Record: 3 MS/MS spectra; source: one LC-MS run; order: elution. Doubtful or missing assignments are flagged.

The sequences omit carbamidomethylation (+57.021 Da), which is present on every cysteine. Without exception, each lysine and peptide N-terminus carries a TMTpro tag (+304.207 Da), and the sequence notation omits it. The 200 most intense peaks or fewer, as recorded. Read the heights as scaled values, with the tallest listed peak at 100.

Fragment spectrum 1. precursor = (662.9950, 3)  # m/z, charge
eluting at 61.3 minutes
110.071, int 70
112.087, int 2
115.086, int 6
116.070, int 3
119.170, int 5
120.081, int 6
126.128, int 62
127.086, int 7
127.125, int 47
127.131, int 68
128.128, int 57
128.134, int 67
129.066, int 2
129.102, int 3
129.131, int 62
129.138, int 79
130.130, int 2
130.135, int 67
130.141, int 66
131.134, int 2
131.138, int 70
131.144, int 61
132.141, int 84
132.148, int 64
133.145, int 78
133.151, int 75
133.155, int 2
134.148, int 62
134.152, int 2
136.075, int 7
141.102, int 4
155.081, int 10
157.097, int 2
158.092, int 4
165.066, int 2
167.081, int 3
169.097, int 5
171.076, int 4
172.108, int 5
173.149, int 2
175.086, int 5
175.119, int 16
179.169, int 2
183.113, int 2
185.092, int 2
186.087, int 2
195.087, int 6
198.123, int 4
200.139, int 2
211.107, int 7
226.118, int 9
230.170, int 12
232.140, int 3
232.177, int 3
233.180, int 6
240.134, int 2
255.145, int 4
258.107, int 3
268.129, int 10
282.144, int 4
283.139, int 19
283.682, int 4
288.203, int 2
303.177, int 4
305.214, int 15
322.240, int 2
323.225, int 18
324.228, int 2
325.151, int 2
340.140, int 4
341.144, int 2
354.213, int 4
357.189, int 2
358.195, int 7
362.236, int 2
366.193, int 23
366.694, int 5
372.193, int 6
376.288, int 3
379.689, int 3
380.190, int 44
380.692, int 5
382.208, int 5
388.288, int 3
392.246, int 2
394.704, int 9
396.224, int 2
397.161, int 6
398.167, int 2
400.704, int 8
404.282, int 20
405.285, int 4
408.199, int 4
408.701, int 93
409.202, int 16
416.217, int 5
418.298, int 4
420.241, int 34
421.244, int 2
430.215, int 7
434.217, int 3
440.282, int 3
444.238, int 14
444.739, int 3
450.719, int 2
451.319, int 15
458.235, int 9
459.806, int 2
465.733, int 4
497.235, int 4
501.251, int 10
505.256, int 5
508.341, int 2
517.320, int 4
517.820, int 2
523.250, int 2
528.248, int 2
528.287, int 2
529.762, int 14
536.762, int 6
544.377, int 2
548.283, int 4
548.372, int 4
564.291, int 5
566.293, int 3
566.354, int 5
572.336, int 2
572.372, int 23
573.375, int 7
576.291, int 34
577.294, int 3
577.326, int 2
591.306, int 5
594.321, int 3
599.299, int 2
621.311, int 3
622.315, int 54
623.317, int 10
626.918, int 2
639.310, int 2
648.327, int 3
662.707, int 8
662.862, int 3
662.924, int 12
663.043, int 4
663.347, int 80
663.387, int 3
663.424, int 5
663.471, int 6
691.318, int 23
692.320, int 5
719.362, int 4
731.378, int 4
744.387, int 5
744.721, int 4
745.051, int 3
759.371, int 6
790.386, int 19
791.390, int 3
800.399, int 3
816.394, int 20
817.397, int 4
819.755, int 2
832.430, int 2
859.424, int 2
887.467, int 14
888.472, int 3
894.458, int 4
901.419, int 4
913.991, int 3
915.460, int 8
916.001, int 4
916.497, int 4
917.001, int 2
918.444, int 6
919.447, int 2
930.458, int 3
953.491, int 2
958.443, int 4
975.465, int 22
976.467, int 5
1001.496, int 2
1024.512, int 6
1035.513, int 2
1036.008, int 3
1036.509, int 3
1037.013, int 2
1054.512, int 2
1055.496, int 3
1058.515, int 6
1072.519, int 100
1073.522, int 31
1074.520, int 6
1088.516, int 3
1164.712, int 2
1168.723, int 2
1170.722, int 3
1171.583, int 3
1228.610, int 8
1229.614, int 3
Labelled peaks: 110.071 (imm. H), 112.087 (imm. R-NH3), 126.128 (reporter), 127.086 (int PG-CO), 127.125 (reporter), 127.131 (reporter), 128.128 (reporter), 128.134 (reporter), 129.066 (int AG), 129.102 (int GV-CO), 129.131 (reporter), 129.138 (reporter), 130.130 (reporter), 130.135 (reporter), 130.141 (reporter), 131.134 (reporter), 131.138 (reporter), 131.144 (reporter), 132.141 (reporter), 132.148 (reporter), 133.145 (reporter), 133.151 (reporter), 133.155 (reporter), 134.148 (reporter), 134.152 (reporter), 155.081 (int PG), 157.097 (int GV), 158.092 (y1-NH3), 175.119 (y1), 186.087 (int GQ), 195.087 (int HG), 232.140 (y2), 258.107 (int DAA), 283.139 (int PGQ), 303.177 (y3), 305.214 (intact tag), 340.140 (int W(+15.99)H), 380.190 (b3++), 380.692 (b3++ iso1), 382.208 (int VPGQ), 392.246 (a1), 397.161 (int W(+15.99)HG), 398.167 (int W(+15.99)HG iso1), 408.701 (b4++), 409.202 (b4++ iso1), 420.241 (b1), 421.244 (b1 iso1), 434.217 (y4), 450.719 (y9-H2O++), 458.235 (b5++), 497.235 (int PGQVD), 505.256 (y5), 523.250 (y15+++), 528.248 (y11-NH3++), 536.762 (y11++), 576.291 (y6), 577.294 (y6 iso1), 594.321 (a2), 599.299 (b8++), 622.315 (b2), 623.317 (b2 iso1), 691.318 (y7), 692.320 (y7 iso1), 731.378 (a3), 759.371 (b3), 790.386 (y8), 791.390 (y8 iso1), 816.394 (b4), 817.397 (b4 iso1), 887.467 (a5), 888.472 (a5 iso1), 901.419 (y9-NH3), 915.460 (b5), 918.444 (y9), 919.447 (y9 iso1), 958.443 (y10-NH3), 975.465 (y10), 976.467 (y10 iso1), 1054.512 (y11-H2O), 1055.496 (y11-NH3), 1072.519 (y11), 1073.522 (y11 iso1), 1074.520 (y11 iso2), 1171.583 (y12), 1228.610 (y13), 1229.614 (y13 iso1)
Putative peptide: DW(+15.99)HGVPGQVDAAMAGR
How sure: moderate
Close rivals: nothing close

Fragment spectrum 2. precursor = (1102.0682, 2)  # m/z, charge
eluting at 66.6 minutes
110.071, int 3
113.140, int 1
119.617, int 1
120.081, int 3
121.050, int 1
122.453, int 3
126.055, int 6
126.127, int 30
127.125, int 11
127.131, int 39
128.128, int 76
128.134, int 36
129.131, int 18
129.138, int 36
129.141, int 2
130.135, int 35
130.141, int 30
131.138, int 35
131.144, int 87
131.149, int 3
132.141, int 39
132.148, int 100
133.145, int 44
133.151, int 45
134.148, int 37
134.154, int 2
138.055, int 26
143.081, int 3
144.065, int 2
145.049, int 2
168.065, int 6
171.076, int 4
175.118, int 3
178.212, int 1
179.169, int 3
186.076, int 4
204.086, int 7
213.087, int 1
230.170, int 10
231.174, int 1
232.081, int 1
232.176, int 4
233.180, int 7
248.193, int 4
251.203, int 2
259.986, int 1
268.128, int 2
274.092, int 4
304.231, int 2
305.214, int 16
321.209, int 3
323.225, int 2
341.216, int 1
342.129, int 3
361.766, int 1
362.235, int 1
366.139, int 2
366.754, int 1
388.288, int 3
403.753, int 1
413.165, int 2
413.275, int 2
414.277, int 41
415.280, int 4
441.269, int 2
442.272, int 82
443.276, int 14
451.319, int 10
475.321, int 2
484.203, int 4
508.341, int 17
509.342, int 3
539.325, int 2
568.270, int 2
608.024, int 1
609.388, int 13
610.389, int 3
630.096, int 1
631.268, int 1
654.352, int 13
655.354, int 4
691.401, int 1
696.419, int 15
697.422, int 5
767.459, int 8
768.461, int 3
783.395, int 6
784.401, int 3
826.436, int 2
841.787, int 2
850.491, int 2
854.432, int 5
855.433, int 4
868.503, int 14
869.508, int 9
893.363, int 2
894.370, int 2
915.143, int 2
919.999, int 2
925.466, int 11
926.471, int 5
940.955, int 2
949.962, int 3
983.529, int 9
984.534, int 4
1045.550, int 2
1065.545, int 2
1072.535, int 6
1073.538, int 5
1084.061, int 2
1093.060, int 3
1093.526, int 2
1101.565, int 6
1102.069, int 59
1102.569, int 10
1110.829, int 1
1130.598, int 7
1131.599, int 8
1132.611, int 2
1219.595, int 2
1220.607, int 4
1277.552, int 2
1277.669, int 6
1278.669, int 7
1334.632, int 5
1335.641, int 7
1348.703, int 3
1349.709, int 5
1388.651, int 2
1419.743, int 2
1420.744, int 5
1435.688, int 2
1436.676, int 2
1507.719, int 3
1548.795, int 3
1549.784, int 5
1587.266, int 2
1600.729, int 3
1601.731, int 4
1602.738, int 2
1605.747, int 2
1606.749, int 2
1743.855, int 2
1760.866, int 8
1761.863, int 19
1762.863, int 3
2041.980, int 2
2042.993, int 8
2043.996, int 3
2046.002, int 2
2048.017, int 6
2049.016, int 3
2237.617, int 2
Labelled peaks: 110.071 (imm. H), 120.081 (imm. F), 126.127 (reporter), 127.125 (reporter), 127.131 (reporter), 128.128 (reporter), 128.134 (reporter), 129.131 (reporter), 129.138 (reporter), 129.141 (reporter), 130.135 (reporter), 130.141 (reporter), 131.138 (reporter), 131.144 (reporter), 131.149 (reporter), 132.141 (reporter), 132.148 (reporter), 133.145 (reporter), 133.151 (reporter), 134.148 (reporter), 134.154 (reporter), 143.081 (int AA), 213.087 (int PD), 305.214 (intact tag), 342.129 (int PDE), 413.165 (int PDEA), 414.277 (a1), 415.280 (a1 iso1), 442.272 (b1), 443.276 (b1 iso1), 451.319 (y1), 484.203 (int PDEAA), 508.341 (y2), 509.342 (y2 iso1), 539.325 (b2), 609.388 (y3), 610.389 (y3 iso1), 631.268 (int PDEAAF), 654.352 (b3), 655.354 (b3 iso1), 696.419 (y4), 697.422 (y4 iso1), 767.459 (y5), 768.461 (y5 iso1), 783.395 (b4), 784.401 (b4 iso1), 826.436 (a5), 850.491 (y6-H2O), 854.432 (b5), 855.433 (b5 iso1), 868.503 (y6), 869.508 (y6 iso1), 925.466 (b6), 926.471 (b6 iso1), 983.529 (y7), 984.534 (y7 iso1), 1072.535 (b7), 1073.538 (b7 iso1), 1093.060 (precursor-NH3++), 1101.565 (precursor++), 1102.069 (precursor++ iso1), 1102.569 (precursor++ iso2), 1130.598 (y8), 1131.599 (y8 iso1), 1132.611 (y8 iso2), 1219.595 (b8), 1220.607 (b8 iso1), 1277.669 (y9), 1278.669 (y9 iso1), 1334.632 (b9), 1335.641 (b9 iso1), 1348.703 (y10), 1349.709 (y10 iso1), 1419.743 (y11), 1420.744 (y11 iso1), 1435.688 (b10), 1548.795 (y12), 1760.866 (y14), 1761.863 (y14 iso1), 1762.863 (y14 iso2)
Putative peptide: HPDEAAFFDTASTGK via the M+1 peak
How sure: very high
Close rivals: nothing close
Share of listed intensity explained: 85%
Source protein: Fibrinogen alpha chain (FGA, P02671)
Protein's organism: Homo sapiens

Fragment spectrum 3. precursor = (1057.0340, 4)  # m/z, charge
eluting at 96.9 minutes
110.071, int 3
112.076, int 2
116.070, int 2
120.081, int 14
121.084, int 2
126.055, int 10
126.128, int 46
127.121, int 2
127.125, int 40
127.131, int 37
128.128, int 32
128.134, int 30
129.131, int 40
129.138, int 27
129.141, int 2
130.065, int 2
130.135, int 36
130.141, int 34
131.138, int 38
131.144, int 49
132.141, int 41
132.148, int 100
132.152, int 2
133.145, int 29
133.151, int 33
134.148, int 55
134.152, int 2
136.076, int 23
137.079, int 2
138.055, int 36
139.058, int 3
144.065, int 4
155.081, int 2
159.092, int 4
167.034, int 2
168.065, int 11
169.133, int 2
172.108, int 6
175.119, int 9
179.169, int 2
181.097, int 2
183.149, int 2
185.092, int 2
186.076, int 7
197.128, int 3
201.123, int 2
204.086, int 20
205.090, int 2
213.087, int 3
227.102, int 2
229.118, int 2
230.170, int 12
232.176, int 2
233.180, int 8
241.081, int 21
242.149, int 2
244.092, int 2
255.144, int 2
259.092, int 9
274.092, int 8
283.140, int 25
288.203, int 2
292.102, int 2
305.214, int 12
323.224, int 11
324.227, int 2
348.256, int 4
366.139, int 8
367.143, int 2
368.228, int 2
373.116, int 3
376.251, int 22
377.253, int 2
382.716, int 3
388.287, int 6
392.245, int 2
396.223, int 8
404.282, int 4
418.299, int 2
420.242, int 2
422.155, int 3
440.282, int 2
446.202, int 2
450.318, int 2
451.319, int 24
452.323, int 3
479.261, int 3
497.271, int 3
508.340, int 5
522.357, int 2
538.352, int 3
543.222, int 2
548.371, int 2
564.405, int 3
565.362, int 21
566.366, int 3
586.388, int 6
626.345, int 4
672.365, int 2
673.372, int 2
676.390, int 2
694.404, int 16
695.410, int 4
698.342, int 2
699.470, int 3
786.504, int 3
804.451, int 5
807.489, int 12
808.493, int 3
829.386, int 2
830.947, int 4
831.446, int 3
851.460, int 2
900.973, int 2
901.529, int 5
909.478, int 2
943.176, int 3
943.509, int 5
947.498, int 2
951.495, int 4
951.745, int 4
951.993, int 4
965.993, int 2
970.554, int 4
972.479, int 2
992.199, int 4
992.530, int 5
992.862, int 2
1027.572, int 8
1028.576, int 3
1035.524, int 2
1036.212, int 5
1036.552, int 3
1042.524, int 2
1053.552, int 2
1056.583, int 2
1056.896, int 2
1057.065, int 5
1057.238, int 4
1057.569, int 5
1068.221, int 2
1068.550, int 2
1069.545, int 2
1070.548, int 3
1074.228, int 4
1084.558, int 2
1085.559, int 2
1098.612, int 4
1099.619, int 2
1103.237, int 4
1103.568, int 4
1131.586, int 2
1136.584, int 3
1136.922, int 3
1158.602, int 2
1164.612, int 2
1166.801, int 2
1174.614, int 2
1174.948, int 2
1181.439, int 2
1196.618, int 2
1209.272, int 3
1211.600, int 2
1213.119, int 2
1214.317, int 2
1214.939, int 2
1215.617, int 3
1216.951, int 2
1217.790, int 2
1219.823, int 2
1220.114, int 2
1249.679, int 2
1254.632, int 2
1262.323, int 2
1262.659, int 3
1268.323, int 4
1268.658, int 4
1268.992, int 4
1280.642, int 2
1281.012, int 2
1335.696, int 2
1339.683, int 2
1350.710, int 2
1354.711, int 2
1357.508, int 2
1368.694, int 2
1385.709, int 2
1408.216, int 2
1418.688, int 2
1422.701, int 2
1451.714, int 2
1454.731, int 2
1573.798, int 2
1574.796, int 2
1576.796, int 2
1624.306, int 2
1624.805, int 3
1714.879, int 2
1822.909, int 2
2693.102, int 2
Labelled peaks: 120.081 (imm. F), 121.084 (imm. F iso1), 126.128 (reporter), 127.121 (reporter), 127.125 (reporter), 127.131 (reporter), 128.128 (reporter), 128.134 (reporter), 129.131 (reporter), 129.138 (reporter), 129.141 (reporter), 130.135 (reporter), 130.141 (reporter), 131.138 (reporter), 131.144 (reporter), 132.141 (reporter), 132.148 (reporter), 132.152 (reporter), 133.145 (reporter), 133.151 (reporter), 134.148 (reporter), 134.152 (reporter), 136.076 (imm. Y), 137.079 (imm. Y iso1), 244.092 (int EGG), 283.140 (int PGQ), 305.214 (intact tag), 324.227 (int PIL), 348.256 (a1), 376.251 (b1), 377.253 (b1 iso1), 396.223 (int PGQI), 446.202 (int YPGQ), 451.319 (y1), 452.323 (y1 iso1), 497.271 (int PGQIT), 508.340 (y2), 565.362 (y3), 566.366 (y3 iso1), 586.388 (b3), 676.390 (y4-H2O), 694.404 (y4), 695.410 (y4 iso1), 699.470 (b4), 786.504 (b5), 807.489 (y5), 808.493 (y5 iso1), 901.529 (b6), 970.554 (y6), 1027.572 (y7), 1028.576 (y7 iso1), 1098.612 (y8), 1099.619 (y8 iso1)
Putative peptide: APILSDSSCKSAYPGQITSN(+0.98)MFCAGYLEGGK via the M+2 peak
How sure: low
Close rivals: APILSDSSCKSAYPGQ(+0.98)ITSNMFCAGYLEGGK via the M+2 peak, very low; APILSDSSCKSAYPGQITSNMFCAGYLEGGK via the M+3 peak, very low
Source protein: Serine protease 1 (PRSS1, P00760)
Protein's organism: Bos taurus

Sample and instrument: Source organism: Homo sapiens. The peptides come from proteins digested with trypsin. Fragment spectra were generated by HCD and measured on Orbitrap Exploris 480.